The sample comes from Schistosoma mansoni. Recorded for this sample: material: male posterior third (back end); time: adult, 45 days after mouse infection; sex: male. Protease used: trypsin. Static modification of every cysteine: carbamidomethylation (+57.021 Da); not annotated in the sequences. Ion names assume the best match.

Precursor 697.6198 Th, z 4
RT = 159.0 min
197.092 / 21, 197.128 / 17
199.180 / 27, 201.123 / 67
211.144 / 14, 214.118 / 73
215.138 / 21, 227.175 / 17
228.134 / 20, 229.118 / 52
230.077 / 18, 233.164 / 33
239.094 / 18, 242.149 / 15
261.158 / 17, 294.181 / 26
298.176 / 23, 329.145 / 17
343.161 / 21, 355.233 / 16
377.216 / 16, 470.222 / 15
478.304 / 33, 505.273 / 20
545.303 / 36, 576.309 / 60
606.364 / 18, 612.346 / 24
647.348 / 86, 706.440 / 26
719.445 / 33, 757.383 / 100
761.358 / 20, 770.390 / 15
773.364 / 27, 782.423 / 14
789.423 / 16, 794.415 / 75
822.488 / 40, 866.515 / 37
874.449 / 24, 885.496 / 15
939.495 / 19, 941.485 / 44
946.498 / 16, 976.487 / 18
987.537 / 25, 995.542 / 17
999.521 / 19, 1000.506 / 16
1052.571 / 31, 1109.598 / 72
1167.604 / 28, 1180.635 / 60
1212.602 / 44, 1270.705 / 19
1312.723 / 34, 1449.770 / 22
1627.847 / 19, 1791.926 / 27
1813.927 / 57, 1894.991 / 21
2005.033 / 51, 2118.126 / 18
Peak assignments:
545.30 y4
757.38 y6
999.52 y8
1312.72 y11
1449.77 y12
1791.93 y15
2005.03 y17
2118.13 y18
229.12 b2
201.12 a2
329.15 internal NDV
343.16 internal LND
Peptide candidates:
1. VELNDVLNVDNLHSLLNKPDIQER (90%)
Elemental formula: C120H199N35O41 | Calculated mass: 2786.4563 Da | Mass error: -2.2 ppm | Matched intensity: 24% | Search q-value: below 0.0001 | Protein's organism: Schistosoma mansoni | Precursor neutral mass: 2786.450 Da | Order not fixed by the main ion series: V1-E2, L3-V6, N8-V9, D10-L12, S14-L16, N17-K18, P19-D20, I21-R24